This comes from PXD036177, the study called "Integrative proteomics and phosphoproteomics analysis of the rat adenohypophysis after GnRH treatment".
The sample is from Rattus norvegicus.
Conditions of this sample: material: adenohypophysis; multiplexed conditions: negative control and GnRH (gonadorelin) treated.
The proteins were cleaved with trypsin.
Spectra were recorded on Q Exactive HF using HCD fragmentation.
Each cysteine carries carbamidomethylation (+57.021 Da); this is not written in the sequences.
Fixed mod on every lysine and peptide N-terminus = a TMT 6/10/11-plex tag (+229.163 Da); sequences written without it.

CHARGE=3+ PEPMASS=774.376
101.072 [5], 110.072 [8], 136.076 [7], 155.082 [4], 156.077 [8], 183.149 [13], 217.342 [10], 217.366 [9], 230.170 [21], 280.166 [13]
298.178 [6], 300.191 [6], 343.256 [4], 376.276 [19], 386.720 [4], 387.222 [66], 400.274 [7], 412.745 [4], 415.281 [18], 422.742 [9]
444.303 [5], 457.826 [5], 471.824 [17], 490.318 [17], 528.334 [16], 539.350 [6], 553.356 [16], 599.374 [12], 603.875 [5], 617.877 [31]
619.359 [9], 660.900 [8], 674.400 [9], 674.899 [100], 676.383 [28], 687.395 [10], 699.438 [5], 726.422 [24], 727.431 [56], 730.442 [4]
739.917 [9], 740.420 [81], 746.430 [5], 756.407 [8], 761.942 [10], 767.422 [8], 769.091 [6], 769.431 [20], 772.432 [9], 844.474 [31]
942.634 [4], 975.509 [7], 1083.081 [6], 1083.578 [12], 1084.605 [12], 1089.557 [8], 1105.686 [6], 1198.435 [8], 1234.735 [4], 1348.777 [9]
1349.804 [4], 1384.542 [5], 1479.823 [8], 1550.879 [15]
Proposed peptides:
* GIQAQPISVGYCEQEFEH, probability 85%
Molecular formula: C99[13C]4H154N25[15N]O33S; Monoisotopic mass: 2320.0997 Da; Bond coverage: 7 of 17; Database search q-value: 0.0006; Source protein: Beta-hexosaminidase subunit alpha (Hexa, Q641X3); Protein's organism: Rattus norvegicus
Labelled peaks:
727.43 → b5
230.17 → whole tag
528.33 → b3
599.37 → b4
1198.44 → y9
110.07 → imm H
156.08 → y1
400.27 → b2
136.08 → imm Y
101.07 → imm Q
699.44 → a5
1384.54 → y11